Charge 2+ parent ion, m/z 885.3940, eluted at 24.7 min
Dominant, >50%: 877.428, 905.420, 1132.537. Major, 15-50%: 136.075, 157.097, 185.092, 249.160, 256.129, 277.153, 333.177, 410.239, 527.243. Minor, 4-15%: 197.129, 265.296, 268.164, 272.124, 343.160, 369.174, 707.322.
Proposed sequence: LYNTGNSDPTGTTDGEK (confidence 90%)
Formula: C72H112N20O32 | Theoretical neutral mass: 1768.7752 Da | Matched intensity: 38% | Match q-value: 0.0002 | Organism: Phaeocystis antarctica
Assigned peaks: {"905.420": "y(9)", "256.129": "int PTG", "136.075": "imm(Y)", "249.160": "a(2)", "277.153": "b(2)", "333.177": "y(3)", "707.322": "y(7)"}

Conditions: The specimen is from Phaeocystis antarctica. The study examines how the Antarctic haptophyte Phaeocystis antarctica responds to a matrix of iron and vitamin B12 conditions, testing whether it requires B12. Cultures were analysed by label-free shotgun proteomics with proteogenomics, which detected a B12-independent methionine synthase fusion protein (MetE-fusion). Proteins were proteolysed with trypsin. Analysis was carried out on Q Exactive.